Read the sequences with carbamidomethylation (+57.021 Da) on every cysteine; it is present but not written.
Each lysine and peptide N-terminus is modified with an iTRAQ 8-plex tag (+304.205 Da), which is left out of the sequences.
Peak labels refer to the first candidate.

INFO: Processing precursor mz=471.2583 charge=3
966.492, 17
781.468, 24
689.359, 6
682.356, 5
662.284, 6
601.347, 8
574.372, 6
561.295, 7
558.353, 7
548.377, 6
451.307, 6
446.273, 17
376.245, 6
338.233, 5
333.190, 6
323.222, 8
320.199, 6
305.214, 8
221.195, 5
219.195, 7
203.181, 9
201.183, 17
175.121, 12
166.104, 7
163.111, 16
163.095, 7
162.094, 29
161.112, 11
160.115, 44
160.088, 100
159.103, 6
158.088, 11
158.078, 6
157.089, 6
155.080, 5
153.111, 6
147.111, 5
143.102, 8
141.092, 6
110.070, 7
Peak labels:
  175.121 y1+ +R
  333.190 y3+ +AS
  446.273 y4+ +L
  561.295 y5+ +D
  689.359 y6+ +Q
  966.492 b5+
  305.214 tag ion
Call: FRDQDLASR - 0.90
Mods: only the fixed ones; Theoretical neutral mass: 1410.7522 Da; Mass error: +0.6 ppm; Share of listed intensity explained: 15%; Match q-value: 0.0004; Protein's organism: Mus musculus; Observed mass: 1410.753 Da; Residues whose order the peaks leave open: F1-D3, A7-S8

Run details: Sampled organism(s): Mus musculus. Recorded for this sample: material: cultured fibroblast cells; time: 24 h treatment; medium: DMEM with 10% fetal bovine serum; mixed in run: normal NIH-3T3 and Ras-transformed NIH-3T3 cells treated with vehicle (DMSO), geldanamycin, PU-H71 or pochoxime A. The digesting enzyme was trypsin. Source instrument: TripleTOF 5600.